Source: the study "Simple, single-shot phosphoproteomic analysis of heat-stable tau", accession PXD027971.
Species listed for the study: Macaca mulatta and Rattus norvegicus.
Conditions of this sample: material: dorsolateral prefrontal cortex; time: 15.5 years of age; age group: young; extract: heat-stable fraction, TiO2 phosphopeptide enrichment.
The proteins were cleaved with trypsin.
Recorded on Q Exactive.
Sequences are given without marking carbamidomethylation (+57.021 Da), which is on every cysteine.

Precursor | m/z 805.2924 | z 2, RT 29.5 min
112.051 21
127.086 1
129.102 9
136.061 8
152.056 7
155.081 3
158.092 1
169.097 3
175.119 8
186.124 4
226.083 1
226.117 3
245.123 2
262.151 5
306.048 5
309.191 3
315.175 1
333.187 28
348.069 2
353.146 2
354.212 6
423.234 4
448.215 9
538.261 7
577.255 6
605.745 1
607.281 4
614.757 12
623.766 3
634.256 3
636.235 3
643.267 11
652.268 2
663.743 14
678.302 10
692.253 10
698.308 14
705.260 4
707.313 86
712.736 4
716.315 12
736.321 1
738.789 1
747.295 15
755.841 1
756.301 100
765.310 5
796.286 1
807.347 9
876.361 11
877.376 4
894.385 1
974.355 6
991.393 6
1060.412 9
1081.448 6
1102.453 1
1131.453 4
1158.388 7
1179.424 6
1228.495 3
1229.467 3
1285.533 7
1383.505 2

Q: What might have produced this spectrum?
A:
1) KGPAS(+79.97)DS(+79.97)ETEDASR	high

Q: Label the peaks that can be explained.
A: 127.086 [internal GP-CO] | 155.081 [internal GP] | 158.092 [y1-NH3] | 169.097 [b2-NH3] | 175.119 [y1] | 186.124 [b2] | 226.117 [internal GPA] | 245.123 [y2-NH3] | 262.151 [y2] | 315.175 [y3-H2O] | 333.187 [y3] | 354.212 [b4] | 423.234 [b5-H3PO4] | 448.215 [y4] | 538.261 [b6-H3PO4] | 577.255 [y5] | 636.235 [b6] | 663.743 [y12-H3PO4^2] | 678.302 [y6] | 692.253 [y13-H3PO4^2] | 705.260 [b7-H3PO4] | 712.736 [y12^2] | 756.301 [precursor-H3PO4^2] | 796.286 [precursor-H2O^2] | 807.347 [y7] | 876.361 [y8-H3PO4] | 974.355 [y8] | 991.393 [y9-H3PO4] | 1158.388 [y10-H3PO4] | 1179.424 [b11-H3PO4] | 1383.505 [y13-H3PO4]

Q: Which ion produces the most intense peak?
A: That's precursor-H3PO4^2 at m/z 756.301, in other words the whole peptide after loss of phosphoric acid.

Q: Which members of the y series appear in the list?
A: y1, y2, y3, y4, y5, y6, y7, y8 and y12.

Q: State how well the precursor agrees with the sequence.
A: Error -0.2 ppm vs. calculated m/z 805.2926.

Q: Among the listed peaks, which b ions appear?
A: b2, b4 and b6.